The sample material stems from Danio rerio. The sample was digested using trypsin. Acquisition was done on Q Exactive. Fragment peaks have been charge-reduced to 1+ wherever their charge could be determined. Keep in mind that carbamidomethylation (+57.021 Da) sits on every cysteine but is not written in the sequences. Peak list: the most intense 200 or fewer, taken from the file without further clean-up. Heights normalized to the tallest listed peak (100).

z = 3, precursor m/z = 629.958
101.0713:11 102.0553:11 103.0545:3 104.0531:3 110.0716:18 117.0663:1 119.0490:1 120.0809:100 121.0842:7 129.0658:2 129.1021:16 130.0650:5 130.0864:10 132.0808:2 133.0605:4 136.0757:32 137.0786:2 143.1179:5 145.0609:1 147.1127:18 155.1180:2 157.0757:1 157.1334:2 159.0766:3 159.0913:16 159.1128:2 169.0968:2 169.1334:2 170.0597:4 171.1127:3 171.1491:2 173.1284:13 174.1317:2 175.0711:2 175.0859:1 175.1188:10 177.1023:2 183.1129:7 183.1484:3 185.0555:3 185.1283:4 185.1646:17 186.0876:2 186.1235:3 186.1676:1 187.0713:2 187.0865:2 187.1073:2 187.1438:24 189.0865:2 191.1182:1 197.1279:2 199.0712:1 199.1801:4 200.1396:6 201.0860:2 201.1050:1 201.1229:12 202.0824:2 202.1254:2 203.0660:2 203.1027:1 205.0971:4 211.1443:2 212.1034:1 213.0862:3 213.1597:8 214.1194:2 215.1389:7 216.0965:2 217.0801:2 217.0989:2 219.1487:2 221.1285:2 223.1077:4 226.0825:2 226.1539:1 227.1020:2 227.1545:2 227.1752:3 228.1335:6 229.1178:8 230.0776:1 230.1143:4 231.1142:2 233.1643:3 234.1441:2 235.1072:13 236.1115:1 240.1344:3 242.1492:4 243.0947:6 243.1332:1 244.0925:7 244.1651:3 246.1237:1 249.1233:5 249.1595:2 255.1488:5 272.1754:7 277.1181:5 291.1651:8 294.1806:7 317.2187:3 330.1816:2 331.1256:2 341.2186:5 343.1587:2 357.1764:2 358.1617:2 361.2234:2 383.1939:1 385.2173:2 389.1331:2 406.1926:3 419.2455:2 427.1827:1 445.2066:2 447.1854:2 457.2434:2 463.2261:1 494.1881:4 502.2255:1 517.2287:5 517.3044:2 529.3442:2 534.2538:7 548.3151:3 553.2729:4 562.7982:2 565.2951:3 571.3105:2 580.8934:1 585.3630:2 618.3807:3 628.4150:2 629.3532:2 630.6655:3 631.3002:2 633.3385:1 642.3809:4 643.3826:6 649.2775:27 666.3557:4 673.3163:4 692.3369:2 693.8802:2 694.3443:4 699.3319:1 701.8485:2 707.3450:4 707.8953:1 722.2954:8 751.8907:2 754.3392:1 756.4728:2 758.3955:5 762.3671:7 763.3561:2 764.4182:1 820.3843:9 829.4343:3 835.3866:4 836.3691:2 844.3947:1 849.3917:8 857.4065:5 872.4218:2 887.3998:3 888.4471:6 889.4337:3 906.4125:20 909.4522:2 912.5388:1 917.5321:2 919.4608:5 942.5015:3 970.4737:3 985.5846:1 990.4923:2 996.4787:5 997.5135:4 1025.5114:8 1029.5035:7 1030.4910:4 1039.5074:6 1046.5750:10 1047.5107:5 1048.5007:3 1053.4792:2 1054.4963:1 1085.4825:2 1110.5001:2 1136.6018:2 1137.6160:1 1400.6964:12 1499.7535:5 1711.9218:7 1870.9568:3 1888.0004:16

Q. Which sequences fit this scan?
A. YSNEIDLFGSIDQDGSK [near certain]

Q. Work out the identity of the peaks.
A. 147.1127 [y(1)], 234.1441 [y(2)], 291.1651 [y(3)], 406.1926 [y(4)], 534.2538 [y(5)], 649.2775 [y(6)], 762.3671 [y(7)], 849.3917 [y(8)], 906.4125 [y(9)], 1053.4792 [y(10)], 494.1881 [b(4)], 722.2954 [b(6)], 835.3866 [b(7)], 129.1021 [y(1)-H2O], 130.0864 [y(1)-NH3], 517.2287 [y(5)-NH3], 223.1077 [a(2)], 331.1256 [SNE internal], 357.1764 [NEI internal], 358.1617 [EID internal], 101.0713 [immonium Q], 102.0553 [immonium E], 120.0809 [immonium F], 136.0757 [immonium Y], 121.0842 [immonium F M+1], 137.0786 [immonium Y M+1]

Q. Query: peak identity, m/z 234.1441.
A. Peak at m/z 234.1441, assigned y(2): the last 2 residues (SK), charge 1+.